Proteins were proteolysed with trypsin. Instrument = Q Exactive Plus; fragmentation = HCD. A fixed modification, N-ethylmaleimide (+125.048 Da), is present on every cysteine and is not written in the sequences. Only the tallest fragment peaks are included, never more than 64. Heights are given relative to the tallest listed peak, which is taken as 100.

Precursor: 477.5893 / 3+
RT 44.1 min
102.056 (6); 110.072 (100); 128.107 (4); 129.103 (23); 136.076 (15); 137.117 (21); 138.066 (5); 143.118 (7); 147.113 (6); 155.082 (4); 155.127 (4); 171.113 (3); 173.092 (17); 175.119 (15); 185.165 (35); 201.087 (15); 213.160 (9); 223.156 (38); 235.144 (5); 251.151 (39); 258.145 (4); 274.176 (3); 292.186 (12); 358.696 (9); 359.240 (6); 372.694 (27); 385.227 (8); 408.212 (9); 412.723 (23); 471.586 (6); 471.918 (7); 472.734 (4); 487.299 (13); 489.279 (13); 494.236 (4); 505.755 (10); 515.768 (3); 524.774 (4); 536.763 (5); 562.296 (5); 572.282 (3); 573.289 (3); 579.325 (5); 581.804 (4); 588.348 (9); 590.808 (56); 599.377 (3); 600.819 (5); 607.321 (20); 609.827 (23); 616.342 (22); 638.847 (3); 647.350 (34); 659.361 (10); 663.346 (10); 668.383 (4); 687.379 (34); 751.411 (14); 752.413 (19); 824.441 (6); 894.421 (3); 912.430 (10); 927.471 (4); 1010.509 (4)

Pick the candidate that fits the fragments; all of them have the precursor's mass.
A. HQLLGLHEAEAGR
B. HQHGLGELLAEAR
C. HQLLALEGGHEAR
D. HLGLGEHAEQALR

D, peptide HLGLGEHAEQALR.

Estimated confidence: near certain, 99%
Ion assignments:
175.119	y1 +R
359.240	y3 +AL
487.299	y4 +Q
616.342	y5 +E
687.379	y6 +A
824.441	y7 +H
412.723	y7²⁺
1010.509	y9 +GE
505.755	y9²⁺
562.296	y10²⁺ +L
590.808	y11²⁺ +G
647.350	y12²⁺ +L
251.151	b2 +HL
607.321	b6
372.694	b7²⁺ +H
408.212	b8²⁺ +A
472.734	b9²⁺ +E
536.763	b10²⁺ +Q
572.282	b11²⁺ +A
581.804	y11-H2O²⁺
223.156	a2
579.325	a6
471.586	prec-H2O³⁺
471.918	prec-NH3³⁺
143.118	internal LG-CO
171.113	internal LG
173.092	internal AE-CO
201.087	internal AE
102.056	immonium E
110.072	immonium H